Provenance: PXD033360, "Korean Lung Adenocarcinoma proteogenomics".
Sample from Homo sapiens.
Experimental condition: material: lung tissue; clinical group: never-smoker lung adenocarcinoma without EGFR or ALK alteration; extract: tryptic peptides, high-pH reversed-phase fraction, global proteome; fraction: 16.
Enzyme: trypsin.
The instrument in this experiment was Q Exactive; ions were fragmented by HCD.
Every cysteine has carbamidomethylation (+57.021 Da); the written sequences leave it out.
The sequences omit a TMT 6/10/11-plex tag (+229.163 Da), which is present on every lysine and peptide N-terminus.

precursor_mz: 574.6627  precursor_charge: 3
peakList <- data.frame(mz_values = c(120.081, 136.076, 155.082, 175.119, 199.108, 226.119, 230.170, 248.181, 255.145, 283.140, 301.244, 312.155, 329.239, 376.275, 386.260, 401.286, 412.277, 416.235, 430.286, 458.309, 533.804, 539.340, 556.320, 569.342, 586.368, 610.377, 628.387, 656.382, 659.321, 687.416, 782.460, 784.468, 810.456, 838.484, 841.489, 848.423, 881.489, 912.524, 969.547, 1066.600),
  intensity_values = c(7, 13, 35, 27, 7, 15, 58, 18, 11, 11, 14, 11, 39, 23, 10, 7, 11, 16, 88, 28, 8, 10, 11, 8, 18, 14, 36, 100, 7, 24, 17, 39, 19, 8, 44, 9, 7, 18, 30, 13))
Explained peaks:
y1+ +R 175.12
y3+ +LL 401.29
y4+ +G 458.31
y5+ +Q 586.37
y6+ +T 687.42
y7+ +P 784.47
y8+ +G 841.49
y9+ +A 912.52
y10+ +G 969.55
y11+ +P 1066.60
y11++ 533.80
b1+ +V 329.24
b2+ +T 430.29
b4+ +PE 656.38
b6+ +PG 810.46
b7+ +A 881.49
y5-NH3+ 569.34
b2-H2O+ 412.28
a1+ 301.24
a4+ 628.39
a6+ 782.46
internal-PG 155.08
internal-TP 199.11
internal-PGA 226.12
internal-PGAG 283.14
whole tag 230.17
Hits:
- VTPEPGAGPTQGLLR | firm, 99%
Error: -0.7 ppm
Matched intensity: 81%
Cleavages seen: 12 of 14
Protein's organism: Homo sapiens
Observed mass: 1720.966 Da
Order taken from the database: P3-E4